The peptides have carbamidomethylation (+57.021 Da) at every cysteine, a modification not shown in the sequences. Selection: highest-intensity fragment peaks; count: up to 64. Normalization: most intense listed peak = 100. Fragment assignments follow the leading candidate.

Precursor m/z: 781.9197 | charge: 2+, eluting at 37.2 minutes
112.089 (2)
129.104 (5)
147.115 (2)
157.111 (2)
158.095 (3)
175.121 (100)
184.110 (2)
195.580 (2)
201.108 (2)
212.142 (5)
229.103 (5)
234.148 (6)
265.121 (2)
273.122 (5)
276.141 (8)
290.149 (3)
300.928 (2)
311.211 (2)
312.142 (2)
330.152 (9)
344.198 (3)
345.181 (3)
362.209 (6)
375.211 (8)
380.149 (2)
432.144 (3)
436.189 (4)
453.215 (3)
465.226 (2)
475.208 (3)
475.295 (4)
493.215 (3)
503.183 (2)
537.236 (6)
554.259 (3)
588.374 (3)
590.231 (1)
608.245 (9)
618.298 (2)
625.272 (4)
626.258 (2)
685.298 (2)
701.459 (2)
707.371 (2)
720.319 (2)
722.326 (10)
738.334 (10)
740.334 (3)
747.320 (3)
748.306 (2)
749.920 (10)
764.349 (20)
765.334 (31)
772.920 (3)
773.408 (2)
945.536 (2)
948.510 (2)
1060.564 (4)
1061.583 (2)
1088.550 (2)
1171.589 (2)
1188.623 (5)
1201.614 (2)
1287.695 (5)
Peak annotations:
| m/z | ion |
|---|---|
| 147.115 | y_1 |
| 234.148 | y_2 |
| 362.209 | y_3 |
| 475.295 | y_4 |
| 588.374 | y_5 |
| 701.459 | y_6 |
| 945.536 | y_8 |
| 1060.564 | y_9 |
| 1188.623 | y_10 |
| 1287.695 | y_11 |
| 276.141 | b_2 |
| 375.211 | b_3 |
| 618.298 | b_5 |
| 1088.550 | b_9 |
| 1201.614 | b_10 |
| 129.104 | y_1-H2O |
| 344.198 | y_3-H2O |
| 345.181 | y_3-NH3 |
| 1171.589 | y_10-NH3 |
| 212.142 | b_2-CH4SO |
| 311.211 | b_3-CH4SO |
| 749.920 | parent-CH4SO++ |
| 772.920 | parent-H2O++ |
| 773.408 | parent-NH3++ |
Likeliest peptide: M(ox)KVQDEDILIQSK
Assignment confidence: firm
Modifications: oxidation on M1
Calculated mass: 1561.8022 Da
Matched intensity: 25%
Backbone bonds with an ion: 10 of 12
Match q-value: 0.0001
Protein: Protein translocase subunit SecA (secA, A0A2R7ZY25)
Residues: 561-573
Protein's organism: Carnobacterium divergens
Order taken from the database: M1-K2, E6-D7

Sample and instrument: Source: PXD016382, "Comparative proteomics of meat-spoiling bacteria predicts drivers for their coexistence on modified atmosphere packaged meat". Sample details: material: bacterial cells; medium: meat simulation medium; time: exponential growth phase. The sample was digested using trypsin. Precursors were fragmented using HCD; instrument: Q Exactive HF-X.